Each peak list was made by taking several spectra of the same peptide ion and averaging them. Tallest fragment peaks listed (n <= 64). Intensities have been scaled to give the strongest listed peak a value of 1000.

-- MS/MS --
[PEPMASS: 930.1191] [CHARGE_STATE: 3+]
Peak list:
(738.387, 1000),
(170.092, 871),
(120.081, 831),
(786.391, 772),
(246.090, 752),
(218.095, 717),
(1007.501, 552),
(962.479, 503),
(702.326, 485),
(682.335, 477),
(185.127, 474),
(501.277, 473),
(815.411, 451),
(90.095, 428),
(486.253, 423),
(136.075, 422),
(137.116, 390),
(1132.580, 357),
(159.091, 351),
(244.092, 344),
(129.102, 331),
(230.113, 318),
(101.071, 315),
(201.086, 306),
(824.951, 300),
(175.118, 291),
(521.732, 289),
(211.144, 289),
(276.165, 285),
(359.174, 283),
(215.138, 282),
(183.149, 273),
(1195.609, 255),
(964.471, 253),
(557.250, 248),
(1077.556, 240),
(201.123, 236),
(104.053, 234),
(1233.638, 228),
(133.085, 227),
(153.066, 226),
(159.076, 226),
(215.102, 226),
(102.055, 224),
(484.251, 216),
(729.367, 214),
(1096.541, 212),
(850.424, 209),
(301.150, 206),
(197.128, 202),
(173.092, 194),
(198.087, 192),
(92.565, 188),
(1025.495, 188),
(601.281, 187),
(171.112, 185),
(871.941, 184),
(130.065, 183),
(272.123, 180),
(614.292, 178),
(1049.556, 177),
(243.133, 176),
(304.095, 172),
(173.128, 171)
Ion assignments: 175.118 (y1) | 276.165 (y2) | 501.277 (y4) | 729.367 (y6) | 786.391 (y7) | 246.090 (b2) | 359.174 (b3) | 702.326 (b7) | 484.251 (y4-17) | 218.095 (a2) | 244.092 (internal DGA) | 101.071 (Q immonium) | 104.053 (M immonium)
Assignment: NMIT(carb)GAAQM(ox)DGAILVVAATDGPMPQTR
Chance of being right: 0.90
PTMs: carbamylation on T4 and oxidation on M9; Explained intensity: 25%; Bond coverage: 8 of 26; Order not shown by the fragments: N1-M2, T4-A7, Q8-D20, P22-M23, P24-Q25

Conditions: Sample origin: Escherichia coli. Fragmentation mode: HCD.